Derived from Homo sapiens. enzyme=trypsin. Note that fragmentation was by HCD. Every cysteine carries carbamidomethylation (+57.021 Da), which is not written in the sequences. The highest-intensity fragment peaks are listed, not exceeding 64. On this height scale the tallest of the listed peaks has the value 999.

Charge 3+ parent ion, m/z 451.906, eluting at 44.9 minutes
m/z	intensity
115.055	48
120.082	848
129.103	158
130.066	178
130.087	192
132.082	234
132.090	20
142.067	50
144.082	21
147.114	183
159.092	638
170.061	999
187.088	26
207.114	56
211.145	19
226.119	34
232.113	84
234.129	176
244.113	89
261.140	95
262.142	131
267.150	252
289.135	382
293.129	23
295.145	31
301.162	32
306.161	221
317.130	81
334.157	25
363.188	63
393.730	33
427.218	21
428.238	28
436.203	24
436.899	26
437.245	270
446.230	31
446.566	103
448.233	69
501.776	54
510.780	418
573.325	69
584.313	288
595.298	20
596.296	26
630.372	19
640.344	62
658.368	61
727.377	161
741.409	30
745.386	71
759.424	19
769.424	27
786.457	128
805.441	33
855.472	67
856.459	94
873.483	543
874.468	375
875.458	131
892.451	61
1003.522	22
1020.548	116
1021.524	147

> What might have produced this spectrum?
#1 WFFSGRPLTDK, 99%

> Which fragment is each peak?
- y1, 147.114
- y2, 262.142
- y3, 363.188
- y5, 573.325
- y7, 786.457
- y7++, 393.730
- y8, 873.483
- y8++, 437.245
- y9, 1020.548
- y9++, 510.780
- y10++, 584.313
- b2, 334.157
- y1-H2O, 129.103
- y1-NH3, 130.087
- y7-NH3, 769.424
- y8-H2O, 855.472
- y8-NH3, 856.459
- y8-H2O++, 428.238
- y9-NH3, 1003.522
- y9-H2O++, 501.776
- b10-H2O++, 595.298
- a2, 306.161
- precursor-NH3+++, 446.230
- internal PL, 211.145
- internal FF-CO, 267.150
- internal FF, 295.145
- internal SGR, 301.162
- internal PLTD, 427.218
- internal FSGR, 448.233
- imm(F), 120.082
- imm(W), 159.092

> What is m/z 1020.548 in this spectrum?
Ion y9 is the peak at m/z 1020.548: the last 9 residues (FSGRPLTDK), charge 1+.

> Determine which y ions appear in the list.
y1, y2, y3, y5, y7, y8, y9 and y10.

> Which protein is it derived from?
Ubiquitin domain-containing protein 2 (UBTD2, Q8WUN7), residues 194 to 204.

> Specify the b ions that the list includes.
b2.